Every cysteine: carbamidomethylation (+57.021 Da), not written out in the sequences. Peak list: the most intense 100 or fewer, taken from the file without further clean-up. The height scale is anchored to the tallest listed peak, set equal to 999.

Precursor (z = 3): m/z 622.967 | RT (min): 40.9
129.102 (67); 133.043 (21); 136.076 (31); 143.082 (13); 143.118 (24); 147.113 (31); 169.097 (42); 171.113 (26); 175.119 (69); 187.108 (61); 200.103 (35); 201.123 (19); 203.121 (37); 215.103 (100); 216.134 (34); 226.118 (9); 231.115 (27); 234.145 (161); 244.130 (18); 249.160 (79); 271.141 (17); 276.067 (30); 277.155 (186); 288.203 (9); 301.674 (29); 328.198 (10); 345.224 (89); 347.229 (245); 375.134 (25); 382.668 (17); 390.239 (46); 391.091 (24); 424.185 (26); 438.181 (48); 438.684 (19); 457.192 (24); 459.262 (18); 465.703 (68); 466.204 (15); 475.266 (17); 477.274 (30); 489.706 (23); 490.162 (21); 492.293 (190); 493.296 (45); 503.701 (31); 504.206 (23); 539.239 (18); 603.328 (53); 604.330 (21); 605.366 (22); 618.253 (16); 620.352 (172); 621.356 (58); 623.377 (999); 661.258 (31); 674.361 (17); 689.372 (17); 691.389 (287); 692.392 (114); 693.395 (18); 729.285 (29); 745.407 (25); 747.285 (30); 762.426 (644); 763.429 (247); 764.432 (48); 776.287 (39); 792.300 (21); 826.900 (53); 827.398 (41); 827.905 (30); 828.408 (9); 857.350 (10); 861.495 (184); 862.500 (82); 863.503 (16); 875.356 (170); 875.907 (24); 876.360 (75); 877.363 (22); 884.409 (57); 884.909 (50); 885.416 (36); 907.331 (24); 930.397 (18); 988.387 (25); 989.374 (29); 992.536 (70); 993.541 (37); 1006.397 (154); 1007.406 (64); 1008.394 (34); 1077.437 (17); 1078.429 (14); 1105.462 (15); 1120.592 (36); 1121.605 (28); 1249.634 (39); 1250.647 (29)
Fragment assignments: y1+ +R at 175.119; y2+ +L at 288.203; y3+ +G at 345.224; y4+ +F at 492.293; y5+ +Q at 620.352; y6+ +A at 691.389; y7+ +A at 762.426; y8+ +V at 861.495; y9+ +M at 992.536; y10+ +Q at 1120.592; y11+ +E at 1249.634; y12++ +K at 689.372; y14++ +CD at 826.900; y15++ +D at 884.409; b2+ +VD at 215.103; b3+ +C at 375.134; b4+ +D at 490.162; b5+ +K at 618.253; b7+ +EQ at 875.356; b7++ at 438.181; b8+ +M at 1006.397; b8++ at 503.701; b9+ +V at 1105.462; y3-NH3+ at 328.198; y4-NH3+ at 475.266; y5-NH3+ at 603.328; y6-NH3+ at 674.361; y7-NH3+ at 745.407; y15-NH3++ at 875.907; b6-H2O+ at 729.285; b7-H2O+ at 857.350; b8-H2O+ at 988.387; b8-NH3+ at 989.374; a2+ at 187.108; int(AA) at 143.082; int(VA-CO) at 143.118; int(VA) at 171.113; int(AQ) at 200.103; int(MV-CO) at 203.121; int(DK-CO) at 216.134; int(MV) at 231.115; int(DK) at 244.130; int(AAQ) at 271.141; int(DC) at 276.067; int(DCD) at 391.091; imm. C(cam) at 133.043; b7++ isotope at 438.684; y4+ isotope at 493.296; b8++ isotope at 504.206; y5-NH3+ isotope at 604.330; y5+ isotope at 621.356; y6+ isotope at 692.392; y6+ 2nd isotope at 693.395; y7+ isotope at 763.429; y7+ 2nd isotope at 764.432; y14++ isotope at 827.398; y14++ 2nd isotope at 827.905; y14++ 3rd isotope at 828.408; y8+ isotope at 862.500; y8+ 2nd isotope at 863.503; b7+ isotope at 876.360; b7+ 2nd isotope at 877.363; y15++ isotope at 884.909; y15++ 2nd isotope at 885.416; y9+ isotope at 993.541; b8+ isotope at 1007.406; b8+ 2nd isotope at 1008.394; y10+ isotope at 1121.605; y11+ isotope at 1250.647
Proposed peptides:
* VDCDKEQMVAAQFGLR (confidence 0.99)
Theoretical neutral mass: 1865.8764 Da
Intensity explained: 64%
Bond coverage: 15 of 15
Source protein: Tetratricopeptide repeat protein (GPY51_11315, A0A6L9JMS0)
Taxon: Photorhabdus laumondii

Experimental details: Material from Photorhabdus laumondii was analysed. The digesting enzyme was trypsin. The instrument in this experiment was Q Exactive.